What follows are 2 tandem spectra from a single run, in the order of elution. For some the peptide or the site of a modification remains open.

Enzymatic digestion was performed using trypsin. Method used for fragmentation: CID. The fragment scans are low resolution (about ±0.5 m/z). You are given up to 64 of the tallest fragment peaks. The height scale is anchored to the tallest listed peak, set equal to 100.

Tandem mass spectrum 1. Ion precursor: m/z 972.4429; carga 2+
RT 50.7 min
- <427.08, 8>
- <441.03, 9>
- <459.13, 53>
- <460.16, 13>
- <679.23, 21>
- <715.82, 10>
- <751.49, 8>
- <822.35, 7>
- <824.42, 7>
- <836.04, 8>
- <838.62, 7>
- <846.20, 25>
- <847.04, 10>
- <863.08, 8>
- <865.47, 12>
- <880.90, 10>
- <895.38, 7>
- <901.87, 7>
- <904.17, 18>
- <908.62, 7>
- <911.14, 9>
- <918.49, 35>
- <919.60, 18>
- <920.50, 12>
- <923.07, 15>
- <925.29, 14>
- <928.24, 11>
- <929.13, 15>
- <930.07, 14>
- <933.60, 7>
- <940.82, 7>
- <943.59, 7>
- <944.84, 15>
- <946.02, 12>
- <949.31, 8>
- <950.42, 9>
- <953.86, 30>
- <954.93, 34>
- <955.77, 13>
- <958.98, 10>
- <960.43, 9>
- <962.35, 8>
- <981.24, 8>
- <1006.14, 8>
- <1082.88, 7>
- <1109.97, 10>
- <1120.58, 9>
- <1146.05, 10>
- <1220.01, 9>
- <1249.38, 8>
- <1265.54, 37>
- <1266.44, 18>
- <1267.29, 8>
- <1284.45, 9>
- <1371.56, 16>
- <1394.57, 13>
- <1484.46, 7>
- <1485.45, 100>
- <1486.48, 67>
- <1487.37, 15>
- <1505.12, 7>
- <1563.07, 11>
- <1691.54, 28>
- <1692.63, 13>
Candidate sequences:
1. HDPSLQ[+0.9840]PWSASYDPGSAK, high, 90%
Modifications: deamidation on Q6; Formula: C86H122N22O30
What each peak is: 459.13 [y5], 460.16 [y5 isotope], 679.23 [b6], 824.42 [y8], 895.38 [y9], 904.17 [y17²⁺], 962.35 [b8], 1265.54 [y12], 1266.44 [y12 isotope], 1394.57 [y13], 1485.45 [b13], 1486.48 [b13 isotope]

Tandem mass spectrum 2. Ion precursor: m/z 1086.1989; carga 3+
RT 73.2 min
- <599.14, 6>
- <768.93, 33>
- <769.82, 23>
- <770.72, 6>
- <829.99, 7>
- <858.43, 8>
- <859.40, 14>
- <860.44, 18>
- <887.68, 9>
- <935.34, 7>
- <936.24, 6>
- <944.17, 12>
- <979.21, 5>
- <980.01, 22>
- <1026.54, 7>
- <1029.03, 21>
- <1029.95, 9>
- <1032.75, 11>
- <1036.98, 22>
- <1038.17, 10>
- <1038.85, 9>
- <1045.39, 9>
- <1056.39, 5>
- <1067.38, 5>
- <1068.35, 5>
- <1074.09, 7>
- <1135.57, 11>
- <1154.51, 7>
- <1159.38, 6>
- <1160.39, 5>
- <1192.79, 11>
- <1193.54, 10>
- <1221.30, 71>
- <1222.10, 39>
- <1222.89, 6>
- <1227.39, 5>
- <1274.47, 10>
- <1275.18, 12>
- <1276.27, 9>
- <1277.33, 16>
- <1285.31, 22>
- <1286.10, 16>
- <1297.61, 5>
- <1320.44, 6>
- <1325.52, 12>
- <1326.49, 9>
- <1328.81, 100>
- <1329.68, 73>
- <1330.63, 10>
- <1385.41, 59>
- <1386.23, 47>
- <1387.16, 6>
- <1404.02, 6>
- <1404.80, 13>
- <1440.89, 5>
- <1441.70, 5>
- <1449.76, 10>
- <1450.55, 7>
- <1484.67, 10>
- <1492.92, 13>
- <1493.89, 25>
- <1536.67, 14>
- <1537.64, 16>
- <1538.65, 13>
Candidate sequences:
1. AAQSQ[+0.9840]LSQGDLVVAIDGVNTDTMTHLEAQNK selected as M+1, low, 60%
2. AAQSQLSQGDLVVAIDGVNTDTMTHLEAQ[+0.9840]NK selected as M+1, very low, 25%
What each peak is for the leading candidate: 829.99 [y15²⁺], 887.68 [y16²⁺], 944.17 [y17²⁺], 1029.03 [y19²⁺], 1038.85 [y29³⁺], 1135.57 [y21²⁺], 1154.51 [y10-H2O], 1192.79 [y22²⁺], 1221.30 [y23²⁺], 1285.31 [y24²⁺], 1328.81 [y25²⁺], 1385.41 [y26²⁺], 1440.89 [y27-H2O²⁺], 1449.76 [y27²⁺]